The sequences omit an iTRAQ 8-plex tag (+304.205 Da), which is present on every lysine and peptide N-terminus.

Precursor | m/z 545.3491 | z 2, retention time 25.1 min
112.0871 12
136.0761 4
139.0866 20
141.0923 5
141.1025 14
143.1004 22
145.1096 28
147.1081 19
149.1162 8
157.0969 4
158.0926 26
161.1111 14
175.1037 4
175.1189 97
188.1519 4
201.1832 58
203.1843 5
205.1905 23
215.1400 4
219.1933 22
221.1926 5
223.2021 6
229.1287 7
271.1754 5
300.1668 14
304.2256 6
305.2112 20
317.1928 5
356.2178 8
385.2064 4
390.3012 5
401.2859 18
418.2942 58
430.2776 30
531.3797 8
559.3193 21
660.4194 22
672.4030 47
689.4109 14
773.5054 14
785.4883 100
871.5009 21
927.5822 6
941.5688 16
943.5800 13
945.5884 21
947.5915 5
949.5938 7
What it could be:
1. LIEIAAR, probability 98%
Molecular formula: C42[13C]7H88N13[15N]O13
Calculated mass: 1088.6860 Da
Error: -2.2 ppm
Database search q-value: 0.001
Marked peaks:
112.09: imm. R-NH3
158.09: y1-NH3
175.12: y1
229.13: y2-NH3
300.17: y3-NH3
305.21: intact tag
317.19: y3
356.22: int. IEI
385.21: int. EIAA
390.30: a1
418.29: b1
430.28: y4
531.38: b2
559.32: y5
660.42: b3
672.40: y6
773.51: b4

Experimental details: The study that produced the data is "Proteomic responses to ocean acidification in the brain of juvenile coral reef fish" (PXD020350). The sample was taken from Acanthochromis polyacanthus. Sample details: material: whole brain; time: juvenile, 5 weeks old; extract: protein, tryptic peptides, SCX fractionated; mixed channels: control and elevated CO2 (short-term, long-term, inter-generational) for sensitive and tolerant parental phenotypes. The peptides result from digestion with trypsin. Acquisition instrument: Q Exactive HF.